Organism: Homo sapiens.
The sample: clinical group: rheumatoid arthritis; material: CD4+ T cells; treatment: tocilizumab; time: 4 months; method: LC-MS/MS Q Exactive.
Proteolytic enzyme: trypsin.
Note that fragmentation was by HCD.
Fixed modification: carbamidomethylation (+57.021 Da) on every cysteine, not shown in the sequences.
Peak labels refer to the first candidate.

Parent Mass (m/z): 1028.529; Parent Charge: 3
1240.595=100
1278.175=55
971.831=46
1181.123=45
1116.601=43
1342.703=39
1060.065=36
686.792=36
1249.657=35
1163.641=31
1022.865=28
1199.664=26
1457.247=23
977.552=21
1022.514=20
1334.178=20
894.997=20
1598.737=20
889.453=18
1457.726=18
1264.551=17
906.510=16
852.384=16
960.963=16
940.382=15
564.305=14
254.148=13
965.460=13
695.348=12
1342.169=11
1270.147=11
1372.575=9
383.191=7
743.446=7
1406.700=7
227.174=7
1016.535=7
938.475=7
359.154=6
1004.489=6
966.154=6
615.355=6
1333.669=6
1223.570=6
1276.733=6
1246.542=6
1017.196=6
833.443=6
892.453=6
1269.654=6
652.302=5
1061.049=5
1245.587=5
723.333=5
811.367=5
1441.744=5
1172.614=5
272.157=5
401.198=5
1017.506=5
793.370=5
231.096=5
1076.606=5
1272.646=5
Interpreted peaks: internal LL (227.174); internal TE (231.096); b3-18 (254.148); b3 (272.157); internal TEQ (359.154); b4-18 (383.191); b4 (401.198); y6 (615.355); b7 (723.333); y7 (743.446); b8 (852.384); y16^2+ (894.997); y8 (906.510); b17^2+ (960.963); b9 (965.460); y26^3+ (971.831); y9 (977.552); b18^2+ (1004.489); y18^2+ (1016.535); p-18^3+ (1022.514); p-17^3+ (1022.865); y19^2+ (1060.065); y10 (1076.606); y20^2+ (1116.601); y11 (1163.641); y21-17^2+ (1172.614); y21^2+ (1181.123); y22^2+ (1249.657); y23-17^2+ (1269.654); y23-17^2+ isotope (1270.147); y12 (1276.733); y23^2+ (1278.175); y24-17^2+ (1333.669); y24^2+ (1342.169); y25^2+ (1406.700); y26^2+ (1457.247)
Peptide call: AVTEQGHELSNEERNLLSVAYKNVVGAR
Probability correct: 0.99
PTMs: none
Molecular formula: C131H215N41O45
Explained intensity: 59%
Bonds covered: 17 of 27
Measured neutral mass: 3082.565 Da